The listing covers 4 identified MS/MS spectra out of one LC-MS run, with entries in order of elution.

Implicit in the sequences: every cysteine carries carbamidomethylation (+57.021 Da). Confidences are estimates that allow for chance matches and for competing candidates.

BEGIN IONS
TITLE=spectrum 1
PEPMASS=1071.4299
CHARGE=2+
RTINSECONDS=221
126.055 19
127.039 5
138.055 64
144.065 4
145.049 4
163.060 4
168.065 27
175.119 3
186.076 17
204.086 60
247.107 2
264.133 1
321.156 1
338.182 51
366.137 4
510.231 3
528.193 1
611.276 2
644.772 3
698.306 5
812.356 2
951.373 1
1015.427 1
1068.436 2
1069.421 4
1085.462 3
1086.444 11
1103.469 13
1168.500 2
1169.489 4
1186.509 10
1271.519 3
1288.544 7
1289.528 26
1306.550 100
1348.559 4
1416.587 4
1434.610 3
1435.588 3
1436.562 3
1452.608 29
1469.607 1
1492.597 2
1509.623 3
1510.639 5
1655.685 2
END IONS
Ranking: {"QYN(HexNAc2Hex3Fuc1)STGDYR": "90%"}
Mods: an N-glycan of composition HexNAc2Hex3Fuc1 on N3; Precursor error: +1.0 ppm
Fragment assignments:
mz,ion
138.055,ox HexNAc fragment
144.065,ox HexNAc fragment
168.065,ox HexNAc-2H2O
175.119,y1+
186.076,ox HexNAc-H2O
204.086,ox HexNAc
247.107,y4-NH3++
264.133,a2+
321.156,y2-NH3+
338.182,y2+
366.137,ox HexHexNAc
510.231,y4+
528.193,ox Hex2HexNAc
611.276,y5+
698.306,y6+
812.356,y7+
1103.469,Y0+
1306.550,Y1+
1452.608,Y1+Fuc+
1509.623,Y2+
1510.639,Y2+ 13C
1655.685,Y2+Fuc+

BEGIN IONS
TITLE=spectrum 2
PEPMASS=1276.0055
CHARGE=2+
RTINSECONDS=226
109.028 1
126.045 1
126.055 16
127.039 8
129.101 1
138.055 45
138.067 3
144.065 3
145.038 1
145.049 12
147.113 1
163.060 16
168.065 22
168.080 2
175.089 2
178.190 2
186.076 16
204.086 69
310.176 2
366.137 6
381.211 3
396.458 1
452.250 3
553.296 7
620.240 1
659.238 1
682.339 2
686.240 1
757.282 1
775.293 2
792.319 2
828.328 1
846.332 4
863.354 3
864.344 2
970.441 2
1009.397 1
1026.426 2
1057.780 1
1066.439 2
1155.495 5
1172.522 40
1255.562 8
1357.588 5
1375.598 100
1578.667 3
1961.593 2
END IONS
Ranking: {"AMSSN(HexNAc2Hex6)ETAAYK": "90%"}
Mods: an N-glycan of composition HexNAc2Hex6 on N5; Precursor error: +1.1 ppm
Fragment assignments:
mz,ion
129.101,y1-H2O+
138.055,ox HexNAc fragment
144.065,ox HexNAc fragment
147.113,y1+
168.065,ox HexNAc-2H2O
175.089,a2+
186.076,ox HexNAc-H2O
204.086,ox HexNAc
310.176,y2+
366.137,ox HexHexNAc
381.211,y3+
452.250,y4+
553.296,y5+
620.240,b6+
682.339,y6+
775.293,b8-NH3+
792.319,b8+
846.332,b9-NH3+
863.354,b9+
970.441,y9+
1009.397,b10-NH3+
1026.426,b10+
1172.522,Y0+
1375.598,Y1+
1578.667,Y2+

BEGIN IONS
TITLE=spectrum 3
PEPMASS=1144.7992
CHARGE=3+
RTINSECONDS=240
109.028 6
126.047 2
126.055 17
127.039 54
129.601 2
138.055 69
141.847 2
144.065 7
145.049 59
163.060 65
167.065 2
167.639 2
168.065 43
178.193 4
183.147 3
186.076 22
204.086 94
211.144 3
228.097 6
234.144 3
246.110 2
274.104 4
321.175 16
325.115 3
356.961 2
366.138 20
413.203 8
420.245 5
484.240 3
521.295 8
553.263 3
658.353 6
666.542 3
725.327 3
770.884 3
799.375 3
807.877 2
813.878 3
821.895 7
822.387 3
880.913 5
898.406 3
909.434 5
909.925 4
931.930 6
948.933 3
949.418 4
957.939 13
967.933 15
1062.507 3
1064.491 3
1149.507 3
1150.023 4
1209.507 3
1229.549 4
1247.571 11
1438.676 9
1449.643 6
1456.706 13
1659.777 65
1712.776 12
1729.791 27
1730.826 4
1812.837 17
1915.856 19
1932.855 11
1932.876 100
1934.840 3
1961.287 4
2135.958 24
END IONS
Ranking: {"DGTPLSDGQSN(HexNAc2Hex8)HTVSSK": "90%"}
Mods: an N-glycan of composition HexNAc2Hex8 on N11; Precursor error: +0.9 ppm
Fragment assignments:
mz,ion
138.055,ox HexNAc fragment
144.065,ox HexNAc fragment
168.065,ox HexNAc-2H2O
183.147,int PL-CO
186.076,ox HexNAc-H2O
204.086,ox HexNAc
211.144,int PL
234.144,y2+
246.110,a3+
274.104,b3+
321.175,y3+
366.138,ox HexHexNAc
413.203,int PLSD
420.245,y4+
484.240,b5+
521.295,y5+
553.263,b6-H2O+
658.353,y6+
799.375,y16-NH3++
807.877,y16++
1149.507,Y3++
1209.507,b12+
1229.549,y12-NH3+
1438.676,y14-H2O+
1456.706,y14+
1729.791,Y0+
1932.876,Y1+
2135.958,Y2+

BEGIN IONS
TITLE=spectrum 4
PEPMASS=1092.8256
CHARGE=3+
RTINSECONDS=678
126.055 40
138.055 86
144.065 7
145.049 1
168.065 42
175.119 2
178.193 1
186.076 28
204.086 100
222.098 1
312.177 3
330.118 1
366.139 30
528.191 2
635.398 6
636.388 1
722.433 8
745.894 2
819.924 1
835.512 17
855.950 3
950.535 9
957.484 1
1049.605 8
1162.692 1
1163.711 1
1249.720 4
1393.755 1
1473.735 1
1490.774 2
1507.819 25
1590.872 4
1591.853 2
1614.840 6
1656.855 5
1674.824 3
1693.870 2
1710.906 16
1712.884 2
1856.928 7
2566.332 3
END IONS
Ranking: {"NGSSIVDLSPLIHR plus an N-glycan near 1769 Da; its composition is open": "90%"}
Fragment assignments:
mz,ion
138.055,ox HexNAc fragment
144.065,ox HexNAc fragment
168.065,ox HexNAc-2H2O
175.119,y1+
186.076,ox HexNAc-H2O
204.086,ox HexNAc
312.177,y2+
366.139,ox HexHexNAc
528.191,ox Hex2HexNAc
635.398,y5+
722.433,y6+
835.512,y7+
855.950,Y1++
950.535,y8+
957.484,Y2++
1049.605,y9+
1162.692,y10+
1249.720,y11+
1393.755,y13+
1507.819,Y0+
1710.906,Y1+
1856.928,Y1+Fuc+

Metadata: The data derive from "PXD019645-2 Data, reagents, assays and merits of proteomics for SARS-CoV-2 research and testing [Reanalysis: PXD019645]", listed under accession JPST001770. Digestion was done with trypsin. Instrument | Orbitrap Fusion Lumos.